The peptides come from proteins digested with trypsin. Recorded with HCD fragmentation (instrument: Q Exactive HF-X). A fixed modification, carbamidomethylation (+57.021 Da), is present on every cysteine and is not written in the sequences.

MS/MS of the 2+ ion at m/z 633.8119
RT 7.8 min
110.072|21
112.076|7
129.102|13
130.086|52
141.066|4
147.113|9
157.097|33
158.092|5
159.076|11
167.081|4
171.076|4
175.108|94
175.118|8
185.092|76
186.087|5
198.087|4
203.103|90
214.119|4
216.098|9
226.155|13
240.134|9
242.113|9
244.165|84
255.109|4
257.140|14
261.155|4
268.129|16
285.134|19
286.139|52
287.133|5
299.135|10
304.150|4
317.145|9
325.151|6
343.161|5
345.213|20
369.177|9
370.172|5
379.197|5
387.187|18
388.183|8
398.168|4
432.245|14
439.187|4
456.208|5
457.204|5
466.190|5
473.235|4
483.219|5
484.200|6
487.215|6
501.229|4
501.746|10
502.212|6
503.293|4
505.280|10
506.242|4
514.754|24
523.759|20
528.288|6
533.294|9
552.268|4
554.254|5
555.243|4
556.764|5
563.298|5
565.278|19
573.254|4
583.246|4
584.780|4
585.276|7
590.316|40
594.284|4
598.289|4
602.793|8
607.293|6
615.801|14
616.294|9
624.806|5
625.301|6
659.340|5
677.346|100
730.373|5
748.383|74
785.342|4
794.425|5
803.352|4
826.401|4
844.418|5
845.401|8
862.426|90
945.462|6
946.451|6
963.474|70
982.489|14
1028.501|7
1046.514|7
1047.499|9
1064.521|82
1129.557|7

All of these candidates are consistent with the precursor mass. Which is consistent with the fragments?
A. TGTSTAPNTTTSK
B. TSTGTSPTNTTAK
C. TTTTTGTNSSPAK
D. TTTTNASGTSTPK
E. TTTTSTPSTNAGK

D, which is TTTTNASGTSTPK.

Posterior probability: 0.99
Labelled peaks: 147.113 is y1; 244.165 is y2; 345.213 is y3; 432.245 is y4; 533.294 is y5; 590.316 is y6; 677.346 is y7; 748.383 is y8; 862.426 is y9; 963.474 is y10; 1064.521 is y11; 203.103 is b2; 304.150 is b3; 129.102 is y1-18; 130.086 is y1-17; 226.155 is y2-18; 659.340 is y7-18; 730.373 is y8-18; 844.418 is y9-18; 845.401 is y9-17; 945.462 is y10-18; 946.451 is y10-17; 473.235 is y10-18^2; 1046.514 is y11-18; 1047.499 is y11-17; 523.759 is y11-18^2; 185.092 is b2-18; 286.139 is b3-18; 387.187 is b4-18; 501.229 is b5-18; 502.212 is b5-17; 573.254 is b6-17; 175.108 is a2; 624.806 is p-18^2; 625.301 is p-17^2; 141.066 is int. AS-18; 158.092 is int. NA-28; 159.076 is int. AS; 186.087 is int. NA; 198.087 is int. TN-18; 216.098 is int. TN; 287.133 is int. TNA; 299.135 is int. TTN-18; 317.145 is int. TTN; 388.183 is int. TTNA